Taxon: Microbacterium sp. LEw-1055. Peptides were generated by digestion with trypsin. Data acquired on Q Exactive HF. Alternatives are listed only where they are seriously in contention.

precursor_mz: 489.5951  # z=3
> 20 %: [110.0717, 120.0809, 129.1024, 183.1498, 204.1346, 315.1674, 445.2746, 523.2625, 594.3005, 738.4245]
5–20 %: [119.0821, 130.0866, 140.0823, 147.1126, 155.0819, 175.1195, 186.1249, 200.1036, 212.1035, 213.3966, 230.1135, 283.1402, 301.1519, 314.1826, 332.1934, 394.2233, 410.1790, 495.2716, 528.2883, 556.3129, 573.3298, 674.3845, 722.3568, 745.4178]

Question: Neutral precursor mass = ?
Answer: A neutral mass of 1465.763 Da follows from (m/z − 1.00728) × 3.

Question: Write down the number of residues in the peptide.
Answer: Peptide length = 15 residues.

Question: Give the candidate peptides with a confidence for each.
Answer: {"TGGHGIAQATQLQGK": "confident, 99%"}

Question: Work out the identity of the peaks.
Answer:
| m/z | ion |
|---|---|
| 147.1126 | y(1) |
| 204.1346 | y(2) |
| 332.1934 | y(3) |
| 445.2746 | y(4) |
| 573.3298 | y(5) |
| 674.3845 | y(6) |
| 745.4178 | y(7) |
| 410.1790 | b(5) |
| 523.2625 | b(6) |
| 594.3005 | b(7) |
| 722.3568 | b(8) |
| 129.1024 | y(1)-H2O |
| 130.0866 | y(1)-NH3 |
| 186.1249 | y(2)-H2O |
| 314.1826 | y(3)-H2O |
| 315.1674 | y(3)-NH3 |
| 556.3129 | y(5)-NH3 |
| 200.1036 | AQ internal |
| 212.1035 | TQ-H2O internal |
| 230.1135 | TQ internal |
| 283.1402 | QAT-H2O internal |
| 301.1519 | QAT internal |
| 110.0717 | immonium H |

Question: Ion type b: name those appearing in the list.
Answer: b5, b6, b7 and b8.